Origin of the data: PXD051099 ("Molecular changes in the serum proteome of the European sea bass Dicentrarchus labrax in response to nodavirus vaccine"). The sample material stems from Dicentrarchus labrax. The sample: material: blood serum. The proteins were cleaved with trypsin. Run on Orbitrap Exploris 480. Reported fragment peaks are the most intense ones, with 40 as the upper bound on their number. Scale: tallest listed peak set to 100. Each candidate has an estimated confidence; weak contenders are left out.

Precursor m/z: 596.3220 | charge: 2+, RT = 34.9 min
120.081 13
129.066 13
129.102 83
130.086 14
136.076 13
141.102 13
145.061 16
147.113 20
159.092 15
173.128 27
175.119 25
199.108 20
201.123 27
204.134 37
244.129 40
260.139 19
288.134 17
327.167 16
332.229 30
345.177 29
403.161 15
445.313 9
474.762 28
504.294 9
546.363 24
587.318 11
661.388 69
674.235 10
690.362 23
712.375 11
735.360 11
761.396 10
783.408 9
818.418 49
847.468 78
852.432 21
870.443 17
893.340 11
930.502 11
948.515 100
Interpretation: SGVTWDTLKGK (prob. 0.99)
Formula: C53H86N14O17
Calculated mass: 1190.6295 Da
Precursor mass error: -0.1 ppm
Intensity explained: 73%
Cleavages seen: 9 of 10
Cleavage: one end was not made by the enzyme
Residues whose order the peaks leave open: S1-G2
Fragment matches:
* 129.102 = y1-H2O
* 130.086 = y1-NH3
* 145.061 = b2
* 147.113 = y1
* 159.092 = Imm-W
* 173.128 = int VT-CO
* 201.123 = int VT
* 204.134 = y2
* 244.129 = b3
* 260.139 = int TW-CO
* 288.134 = int TW
* 327.167 = b4-H2O
* 332.229 = y3
* 345.177 = b4
* 403.161 = int TWD
* 445.313 = y4
* 474.762 = y8++
* 546.363 = y5
* 587.318 = precursor-H2O++
* 661.388 = y6
* 847.468 = y7
* 930.502 = y8-H2O
* 948.515 = y8